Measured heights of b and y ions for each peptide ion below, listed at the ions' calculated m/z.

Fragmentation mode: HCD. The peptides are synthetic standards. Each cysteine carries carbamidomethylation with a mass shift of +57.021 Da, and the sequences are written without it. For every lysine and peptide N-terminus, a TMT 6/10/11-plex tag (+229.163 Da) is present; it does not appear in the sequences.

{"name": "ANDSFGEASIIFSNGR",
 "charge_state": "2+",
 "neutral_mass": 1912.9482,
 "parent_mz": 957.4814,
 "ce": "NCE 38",
 "ions": [[175.119,350,"y1"],[301.207,460,"b1"],[415.250,160,"b2"],[433.215,150,"y4"],[530.277,1000,"b3"],[580.284,220,"y5"],[617.309,350,"b4"],[693.368,140,"y6"],[764.378,280,"b5"],[806.452,150,"y7"],[821.399,120,"b6"],[950.442,330,"b7"],[964.521,440,"y9"],[1021.479,240,"b8"],[1093.564,120,"y10"],[1108.511,470,"b9"],[1150.585,240,"y11"],[1221.595,160,"b10"],[1297.654,220,"y12"],[1384.686,590,"y13"],[1739.844,120,"b15"]]}

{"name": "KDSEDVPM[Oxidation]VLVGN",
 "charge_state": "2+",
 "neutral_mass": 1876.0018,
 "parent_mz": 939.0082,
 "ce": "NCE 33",
 "ions": [[133.061,40,"y1"],[190.082,70,"y2"],[289.151,50,"y3"],[402.235,40,"y4"],[501.303,20,"y5"],[566.816,480,"b6^2+"],[587.428,50,"b1"],[615.343,270,"b7^2+"],[688.860,1000,"b8^2+"],[702.455,120,"b2"],[738.394,770,"b9^2+"],[745.391,60,"y7"],[789.487,10,"b3"],[794.936,360,"b10^2+"],[844.460,90,"y8"],[872.981,20,"b12^2+"],[918.530,30,"b4"],[1033.557,480,"b5"],[1132.625,460,"b6"],[1229.678,20,"b7"],[1376.713,20,"b8"],[1475.782,10,"b9"]]}

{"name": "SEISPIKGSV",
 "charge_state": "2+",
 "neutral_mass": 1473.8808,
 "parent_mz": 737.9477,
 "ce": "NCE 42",
 "ions": [[317.202,260,"b1"],[446.245,1000,"b2"],[559.329,440,"b3"],[607.381,140,"b7^2+"],[619.398,370,"y4"],[635.892,60,"b8^2+"],[646.361,510,"b4"],[679.408,60,"b9^2+"],[732.482,50,"y5"],[743.414,60,"b5"],[829.534,420,"y6"],[856.498,150,"b6"],[916.567,200,"y7"],[1029.651,70,"y8"],[1158.693,30,"y9"]]}

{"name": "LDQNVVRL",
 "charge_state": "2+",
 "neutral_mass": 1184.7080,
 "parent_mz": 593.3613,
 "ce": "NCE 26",
 "ions": [[132.102,20,"y1"],[288.203,60,"y2"],[343.254,160,"b1"],[387.271,50,"y3"],[458.281,1000,"b2"],[486.340,30,"y4"],[527.814,690,"b7^2+"],[586.340,90,"b3"],[600.383,60,"y5"],[700.383,200,"b4"],[728.441,820,"y6"],[799.451,290,"b5"],[843.468,190,"y7"],[898.520,160,"b6"]]}

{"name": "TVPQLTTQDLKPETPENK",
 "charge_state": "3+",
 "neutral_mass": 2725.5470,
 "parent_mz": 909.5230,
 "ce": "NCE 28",
 "ions": [[331.218,170,"b1"],[376.276,40,"y1"],[430.286,560,"b2"],[490.319,90,"y2"],[522.282,40,"y7^2+"],[655.398,40,"b4"],[700.911,130,"y8^2+"],[716.414,220,"y4"],[757.453,790,"y9^2+"],[768.482,60,"b5"],[814.967,60,"y10^2+"],[817.462,110,"y5"],[842.506,1000,"b11^2+"],[869.529,50,"b6"],[878.996,30,"y11^2+"],[929.520,50,"y12^2+"],[955.554,110,"b13^2+"],[980.044,80,"y13^2+"],[1006.077,120,"b14^2+"],[1036.586,30,"y14^2+"],[1043.557,520,"y7"],[1119.125,60,"b16^2+"],[1149.141,610,"y16^2+"],[1198.676,50,"y17^2+"],[1213.663,220,"b9"],[1326.747,30,"b10"],[1400.815,30,"y8"]]}